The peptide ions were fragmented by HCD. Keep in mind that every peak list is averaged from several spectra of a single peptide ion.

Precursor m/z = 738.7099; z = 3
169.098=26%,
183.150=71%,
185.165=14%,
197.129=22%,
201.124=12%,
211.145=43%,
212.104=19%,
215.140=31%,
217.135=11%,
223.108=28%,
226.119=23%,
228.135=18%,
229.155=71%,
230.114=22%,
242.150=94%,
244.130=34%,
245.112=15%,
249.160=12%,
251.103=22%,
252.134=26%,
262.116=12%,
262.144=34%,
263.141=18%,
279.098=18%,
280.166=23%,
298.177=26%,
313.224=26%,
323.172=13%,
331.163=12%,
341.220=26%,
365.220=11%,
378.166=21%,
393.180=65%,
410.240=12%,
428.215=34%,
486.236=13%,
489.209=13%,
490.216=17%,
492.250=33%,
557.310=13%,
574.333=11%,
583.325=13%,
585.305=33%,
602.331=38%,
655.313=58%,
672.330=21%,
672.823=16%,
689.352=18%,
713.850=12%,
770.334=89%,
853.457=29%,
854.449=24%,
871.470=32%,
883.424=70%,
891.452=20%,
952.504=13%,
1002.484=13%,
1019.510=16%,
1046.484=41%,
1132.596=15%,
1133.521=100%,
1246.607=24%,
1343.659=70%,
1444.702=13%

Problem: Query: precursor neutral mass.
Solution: By the relation M = (m/z − 1.00728) × 3, M is 2213.108 Da.

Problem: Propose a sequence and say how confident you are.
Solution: AGLVFNPATPLSYLDYVMDK (99%)

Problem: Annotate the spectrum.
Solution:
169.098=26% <int(PA)>,
183.150=71% <int(PL-CO)>,
185.165=14% <?>,
197.129=22% <?>,
201.124=12% <int(LS)>,
211.145=43% <int(PL)>,
212.104=19% <int(NP)>,
215.140=31% <?>,
217.135=11% <?>,
223.108=28% <int(SY-CO)>,
226.119=23% <?>,
228.135=18% <?>,
229.155=71% <?>,
230.114=22% <?>,
242.150=94% <b3>,
244.130=34% <y2-H2O>,
245.112=15% <y2-NH3>,
249.160=12% <?>,
251.103=22% <int(SY)>,
252.134=26% <?>,
262.116=12% <int(FN)>,
262.144=34% <y2>,
263.141=18% <int(YV)>,
279.098=18% <int(DY)>,
280.166=23% <int(PLS-H2O)>,
298.177=26% <int(PLS)>,
313.224=26% <a4>,
323.172=13% <?>,
331.163=12% <?>,
341.220=26% <b4>,
365.220=11% <?>,
378.166=21% <int(DYV)>,
393.180=65% <y3>,
410.240=12% <?>,
428.215=34% <?>,
486.236=13% <?>,
489.209=13% <?>,
490.216=17% <?>,
492.250=33% <y4>,
557.310=13% <?>,
574.333=11% <a6>,
583.325=13% <?>,
585.305=33% <b6-NH3>,
602.331=38% <b6>,
655.313=58% <y5>,
672.330=21% <y11(2+)>,
672.823=16% <y11(2+) isotope>,
689.352=18% <int(PLSYLD)>,
713.850=12% <y12-H2O(2+)>,
770.334=89% <y6>,
853.457=29% <b9-H2O>,
854.449=24% <b9-NH3>,
871.470=32% <b9>,
883.424=70% <y7>,
891.452=20% <?>,
952.504=13% <?>,
1002.484=13% <?>,
1019.510=16% <?>,
1046.484=41% <y8>,
1132.596=15% <?>,
1133.521=100% <y9>,
1246.607=24% <y10>,
1343.659=70% <y11>,
1444.702=13% <y12>

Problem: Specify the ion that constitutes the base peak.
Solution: At m/z 1133.521: y9, corresponding to the last 9 residues (SYLDYVMDK), charge 1+.

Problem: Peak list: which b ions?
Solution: b3, b4, b6 and b9.